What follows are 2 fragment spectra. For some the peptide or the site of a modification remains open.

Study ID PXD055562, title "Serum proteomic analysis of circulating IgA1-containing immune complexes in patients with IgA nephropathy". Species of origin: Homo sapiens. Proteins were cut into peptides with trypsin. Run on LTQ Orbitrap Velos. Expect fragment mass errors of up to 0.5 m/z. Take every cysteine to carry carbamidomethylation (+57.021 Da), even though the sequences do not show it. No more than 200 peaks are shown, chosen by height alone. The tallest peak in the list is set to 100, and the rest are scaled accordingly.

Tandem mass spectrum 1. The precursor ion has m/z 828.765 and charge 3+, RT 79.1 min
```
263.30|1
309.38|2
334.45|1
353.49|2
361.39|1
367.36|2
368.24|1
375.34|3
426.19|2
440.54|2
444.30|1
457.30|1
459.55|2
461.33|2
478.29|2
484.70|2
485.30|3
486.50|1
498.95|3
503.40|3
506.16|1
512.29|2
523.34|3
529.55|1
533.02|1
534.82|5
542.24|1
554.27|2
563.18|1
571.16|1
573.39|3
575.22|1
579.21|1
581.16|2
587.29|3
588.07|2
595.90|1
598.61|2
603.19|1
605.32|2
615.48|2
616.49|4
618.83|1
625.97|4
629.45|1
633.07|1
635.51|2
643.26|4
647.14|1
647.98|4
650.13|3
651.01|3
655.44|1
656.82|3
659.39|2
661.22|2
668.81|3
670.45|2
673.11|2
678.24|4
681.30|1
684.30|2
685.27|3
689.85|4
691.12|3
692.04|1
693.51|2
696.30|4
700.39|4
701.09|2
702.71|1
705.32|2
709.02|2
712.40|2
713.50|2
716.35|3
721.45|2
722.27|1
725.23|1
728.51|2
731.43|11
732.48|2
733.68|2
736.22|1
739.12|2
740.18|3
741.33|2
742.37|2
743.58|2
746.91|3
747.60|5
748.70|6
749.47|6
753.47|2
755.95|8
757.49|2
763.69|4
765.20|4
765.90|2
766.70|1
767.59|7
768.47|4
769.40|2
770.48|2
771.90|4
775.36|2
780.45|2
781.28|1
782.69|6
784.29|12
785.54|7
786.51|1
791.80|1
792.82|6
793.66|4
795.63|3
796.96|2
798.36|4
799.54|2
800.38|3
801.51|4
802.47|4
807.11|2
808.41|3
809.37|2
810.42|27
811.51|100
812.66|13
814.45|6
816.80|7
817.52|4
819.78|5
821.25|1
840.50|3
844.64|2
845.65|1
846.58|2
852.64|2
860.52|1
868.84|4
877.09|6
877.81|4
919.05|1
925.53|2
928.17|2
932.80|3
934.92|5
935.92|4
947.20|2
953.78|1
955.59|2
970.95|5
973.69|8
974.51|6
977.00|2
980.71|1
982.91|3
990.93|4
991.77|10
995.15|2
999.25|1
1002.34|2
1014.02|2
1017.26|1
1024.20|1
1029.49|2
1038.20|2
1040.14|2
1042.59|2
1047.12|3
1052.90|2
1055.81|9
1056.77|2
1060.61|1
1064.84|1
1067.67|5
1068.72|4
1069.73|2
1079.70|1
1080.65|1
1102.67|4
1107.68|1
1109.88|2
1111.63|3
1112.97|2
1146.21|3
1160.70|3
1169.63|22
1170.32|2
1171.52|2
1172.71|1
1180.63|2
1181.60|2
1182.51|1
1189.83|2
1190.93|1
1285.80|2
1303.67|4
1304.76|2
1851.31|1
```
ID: NFVASHIANILNSEELDIQDLK via the M+1 peak (likely) / N[+0.9840]FVASHIANILNSEELDIQDLK (long shot)
The 1 Da shift has two readings: isotope or deamidation.
Explained peaks for the leading candidate:
y3	375.34
y4	503.40
y5	616.49
y6	731.43
y8	973.69
y9	1102.67
y11	1303.67
y12++	709.02
y20++	1111.63
b8	840.50
b10	1067.67
b11	1180.63
b12++	647.98
b14++	755.95
b16++	877.09
y4-H2O	485.30
y8-H2O	955.59
b15-H2O++	811.51
y6 13C	732.48
y8 13C	974.51
b10 13C	1068.72
b11 13C	1181.60
y11 13C	1304.76

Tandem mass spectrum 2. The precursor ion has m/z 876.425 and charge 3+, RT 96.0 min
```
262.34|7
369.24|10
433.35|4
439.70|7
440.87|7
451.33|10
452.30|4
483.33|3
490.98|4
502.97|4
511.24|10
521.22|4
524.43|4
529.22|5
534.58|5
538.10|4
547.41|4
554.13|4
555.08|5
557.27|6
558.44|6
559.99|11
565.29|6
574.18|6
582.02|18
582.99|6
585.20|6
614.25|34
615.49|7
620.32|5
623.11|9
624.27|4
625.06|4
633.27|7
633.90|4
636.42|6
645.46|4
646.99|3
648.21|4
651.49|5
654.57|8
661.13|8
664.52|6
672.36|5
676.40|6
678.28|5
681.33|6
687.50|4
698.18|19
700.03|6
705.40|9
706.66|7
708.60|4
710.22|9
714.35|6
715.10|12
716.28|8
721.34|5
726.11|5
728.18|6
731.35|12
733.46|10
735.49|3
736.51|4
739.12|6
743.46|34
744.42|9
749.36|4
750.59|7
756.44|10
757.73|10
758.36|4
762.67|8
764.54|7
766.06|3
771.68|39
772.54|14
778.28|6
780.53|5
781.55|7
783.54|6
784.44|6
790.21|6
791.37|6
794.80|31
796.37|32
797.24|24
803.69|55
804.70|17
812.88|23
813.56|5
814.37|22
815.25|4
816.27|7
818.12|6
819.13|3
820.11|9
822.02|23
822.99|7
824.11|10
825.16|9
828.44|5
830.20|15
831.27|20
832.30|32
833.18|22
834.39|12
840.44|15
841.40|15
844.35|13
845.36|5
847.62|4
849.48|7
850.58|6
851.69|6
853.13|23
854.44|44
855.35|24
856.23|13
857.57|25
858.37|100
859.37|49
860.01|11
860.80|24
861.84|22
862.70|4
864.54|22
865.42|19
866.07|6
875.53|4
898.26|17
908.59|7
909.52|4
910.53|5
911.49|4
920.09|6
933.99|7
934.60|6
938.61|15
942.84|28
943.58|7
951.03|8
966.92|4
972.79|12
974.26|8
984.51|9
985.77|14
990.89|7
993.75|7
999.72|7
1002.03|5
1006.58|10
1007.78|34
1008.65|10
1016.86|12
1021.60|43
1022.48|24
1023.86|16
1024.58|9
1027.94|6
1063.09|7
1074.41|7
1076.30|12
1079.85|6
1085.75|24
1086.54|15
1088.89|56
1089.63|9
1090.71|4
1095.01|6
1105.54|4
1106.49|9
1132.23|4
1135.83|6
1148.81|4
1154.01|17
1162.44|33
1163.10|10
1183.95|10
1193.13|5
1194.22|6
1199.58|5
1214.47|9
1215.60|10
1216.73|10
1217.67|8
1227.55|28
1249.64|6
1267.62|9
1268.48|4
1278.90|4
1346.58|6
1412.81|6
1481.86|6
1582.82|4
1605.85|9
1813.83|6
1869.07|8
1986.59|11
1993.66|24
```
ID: NQDVHSINLPFFETLQ[+0.9840]EYFER (very likely) / NQDVHSINLPFFETLQEYFER via the M+1 peak (long shot)
The 1 Da shift has two readings: isotope or deamidation.
Modified residues: deamidation on Q16
Matched intensity: 27%
Cleavages seen: 14 of 20
Explained peaks for the leading candidate:
y3	451.33
y4	614.25
y5	743.46
y7	985.77
y9	1215.60
y12++	803.69
y13++	860.80
y15++	974.26
y18++	1135.83
y18+++	757.73
y19++	1193.13
b6	681.33
b9	1021.60
b10++	559.99
b12	1412.81
b13++	771.68
b14++	822.02
b17++	1007.78
b18++	1088.89
b19++	1162.44
b20++	1227.55
y3-H2O	433.35
y6-H2O	854.44
b13-H2O++	762.67
y3 13C	452.30
y5 13C	744.42
y6-H2O 13C	855.35
b9 13C	1022.48